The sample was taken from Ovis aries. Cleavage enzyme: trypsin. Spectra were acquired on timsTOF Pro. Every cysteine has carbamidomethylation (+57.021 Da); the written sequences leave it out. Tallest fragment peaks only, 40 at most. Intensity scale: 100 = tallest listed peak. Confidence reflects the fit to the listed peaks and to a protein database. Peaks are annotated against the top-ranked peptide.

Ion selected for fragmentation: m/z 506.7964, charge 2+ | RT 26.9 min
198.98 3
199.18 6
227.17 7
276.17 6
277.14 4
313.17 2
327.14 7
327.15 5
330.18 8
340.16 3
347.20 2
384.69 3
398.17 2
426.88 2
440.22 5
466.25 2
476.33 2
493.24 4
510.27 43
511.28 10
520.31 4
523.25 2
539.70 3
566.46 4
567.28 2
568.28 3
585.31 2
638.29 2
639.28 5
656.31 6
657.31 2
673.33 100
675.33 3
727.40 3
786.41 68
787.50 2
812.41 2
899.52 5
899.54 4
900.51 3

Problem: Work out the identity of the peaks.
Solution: {"a_2": 199.18, "b_2": 227.17, "y_2": 276.17, "y_3-NH3": 330.18, "y_3": 347.20, "YYA internal": 398.17, "IYY internal": 440.22, "y_4-NH3": 493.24, "y_4": 510.27, "y_5-NH3": 656.31, "y_5": 673.33, "y_6": 786.41}

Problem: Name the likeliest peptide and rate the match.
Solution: LLIYYATR
Conf.: confident

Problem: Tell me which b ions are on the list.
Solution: b2.